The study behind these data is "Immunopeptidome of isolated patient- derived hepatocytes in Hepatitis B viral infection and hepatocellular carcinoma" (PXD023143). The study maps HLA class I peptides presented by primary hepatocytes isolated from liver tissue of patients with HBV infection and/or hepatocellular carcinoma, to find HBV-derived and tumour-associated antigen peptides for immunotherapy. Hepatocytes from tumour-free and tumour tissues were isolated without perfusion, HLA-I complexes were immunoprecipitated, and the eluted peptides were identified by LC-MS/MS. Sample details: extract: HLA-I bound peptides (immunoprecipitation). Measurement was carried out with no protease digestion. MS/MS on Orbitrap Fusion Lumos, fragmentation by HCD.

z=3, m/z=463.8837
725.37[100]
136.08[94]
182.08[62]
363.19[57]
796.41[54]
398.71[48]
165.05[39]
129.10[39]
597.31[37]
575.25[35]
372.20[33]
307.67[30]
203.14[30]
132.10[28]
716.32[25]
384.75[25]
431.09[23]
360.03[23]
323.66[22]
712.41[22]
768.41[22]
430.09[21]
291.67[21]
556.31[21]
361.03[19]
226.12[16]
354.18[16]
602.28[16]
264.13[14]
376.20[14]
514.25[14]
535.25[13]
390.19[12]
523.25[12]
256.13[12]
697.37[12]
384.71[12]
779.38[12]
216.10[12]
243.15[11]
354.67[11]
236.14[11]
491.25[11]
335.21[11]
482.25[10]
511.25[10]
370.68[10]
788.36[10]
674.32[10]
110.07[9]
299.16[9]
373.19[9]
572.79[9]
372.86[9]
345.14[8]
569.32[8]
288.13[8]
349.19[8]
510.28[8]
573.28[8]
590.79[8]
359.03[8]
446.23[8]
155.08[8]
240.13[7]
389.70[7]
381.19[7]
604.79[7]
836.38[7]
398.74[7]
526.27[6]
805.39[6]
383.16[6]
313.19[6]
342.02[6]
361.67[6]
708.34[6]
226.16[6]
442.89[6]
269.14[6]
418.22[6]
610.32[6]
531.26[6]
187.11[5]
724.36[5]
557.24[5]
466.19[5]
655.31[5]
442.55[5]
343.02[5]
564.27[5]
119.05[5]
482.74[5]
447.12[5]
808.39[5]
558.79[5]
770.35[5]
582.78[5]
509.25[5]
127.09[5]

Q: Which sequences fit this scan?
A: M[Oxidation]PKSDVNKEYY
Match confidence: almost certain
Lower-ranked matches: none in contention

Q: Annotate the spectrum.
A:
- Y immonium, 136.08
- y1, 182.08
- b5^2+, 288.13
- PKS internal, 313.19
- y2, 345.14
- b3, 373.19
- parent-CH4SO^3+, 442.55
- parent-CH4SO^3+ 13C, 442.89
- b5-CH4SO, 511.25
- b9-H2O^2+, 514.25
- b9^2+, 523.25
- NKEY internal, 535.25
- b5-H2O, 557.24
- y9-H2O^2+, 564.27
- y9^2+, 573.28
- b5, 575.25
- y4, 602.28
- b10^2+, 604.79
- b6-CH4SO, 610.32
- b6, 674.32
- y5, 716.32
- b7-CH4SO, 724.36
- b7-H2O, 770.35
- b7, 788.36

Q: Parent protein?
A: Pre-mRNA-splicing factor RBM22 (RBM22, Q9NW64), residues 107 to 117.

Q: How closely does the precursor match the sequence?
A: The calculated m/z comes out at 463.8833, for an error of +0.8 ppm.